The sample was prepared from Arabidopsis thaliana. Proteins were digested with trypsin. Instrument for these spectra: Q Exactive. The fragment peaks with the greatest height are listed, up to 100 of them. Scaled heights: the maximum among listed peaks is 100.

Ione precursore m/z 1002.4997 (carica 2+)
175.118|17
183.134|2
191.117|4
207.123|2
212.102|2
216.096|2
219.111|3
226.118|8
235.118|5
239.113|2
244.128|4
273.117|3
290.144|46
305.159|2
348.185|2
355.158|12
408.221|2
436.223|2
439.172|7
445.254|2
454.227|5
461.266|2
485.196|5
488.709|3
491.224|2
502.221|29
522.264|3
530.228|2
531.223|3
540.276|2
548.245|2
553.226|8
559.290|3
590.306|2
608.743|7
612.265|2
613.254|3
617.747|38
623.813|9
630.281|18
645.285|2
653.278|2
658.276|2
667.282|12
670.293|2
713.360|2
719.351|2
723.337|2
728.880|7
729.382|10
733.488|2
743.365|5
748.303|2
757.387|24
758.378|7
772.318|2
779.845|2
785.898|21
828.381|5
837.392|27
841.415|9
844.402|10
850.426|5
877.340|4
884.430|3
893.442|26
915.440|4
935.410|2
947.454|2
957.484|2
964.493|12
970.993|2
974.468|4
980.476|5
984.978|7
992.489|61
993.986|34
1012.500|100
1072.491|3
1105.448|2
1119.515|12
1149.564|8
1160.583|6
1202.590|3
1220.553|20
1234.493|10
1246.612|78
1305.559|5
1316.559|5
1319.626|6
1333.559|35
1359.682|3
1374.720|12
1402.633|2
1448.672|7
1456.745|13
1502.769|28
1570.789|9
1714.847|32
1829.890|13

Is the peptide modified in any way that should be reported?
No modification to report.

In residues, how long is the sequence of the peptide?
The peptide has 19 residues.

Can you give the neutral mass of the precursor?
Computed: 2002.985 Da. Method: (m/z − 1.00728) × 2.

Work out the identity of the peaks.
175.12: y1, 290.14: y2, 502.22: y4, 630.28: y5, 743.37: y6, 844.40: y7, 915.44: y8, 1012.50: y9, 1149.56: y10, 1246.61: y11, 623.81: y11^2, 1359.68: y12, 1456.75: y13, 728.88: y13^2, 757.39: y14^2, 1570.79: y15, 785.90: y15^2, 893.44: y17^2, 219.11: b2, 491.22: b5, 548.25: b6, 758.38: b8, 992.49: b10, 1160.58: b12, 1374.72: b14, 1502.77: b15, 1714.85: b17, 1829.89: b18, 273.12: y2-NH3, 485.20: y4-NH3, 612.27: y5-H2O, 613.25: y5-NH3, 841.42: y16-NH3^2, 884.43: y17-H2O^2, 530.23: b6-H2O, 531.22: b6-NH3, 191.12: a2, 964.49: a10, 993.99: p-NH3^2, 207.12: int PH-CO, 212.10: int GGP, 216.10: int SQ, 226.12: int QP, 235.12: int PH, 445.25: int PLPH, 454.23: int IQPD, 729.38: y13^2+i

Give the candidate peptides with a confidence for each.
AFSQGGPLPHPATIQPDDR (prob. 0.99)

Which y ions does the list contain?
y1, y2, y4, y5, y6, y7, y8, y9, y10, y11, y12, y13, y14, y15 and y17.

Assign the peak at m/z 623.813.
The signal at m/z 623.813 corresponds to y11^2, namely the last 11 residues (PHPATIQPDDR), charge 2+.

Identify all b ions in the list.
b2, b5, b6, b8, b10, b12, b14, b15, b17 and b18.

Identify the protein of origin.
Ubiquitin-like domain-containing protein (Q9FH07), residues 814 to 832; it is shared, with other genes numbering 4.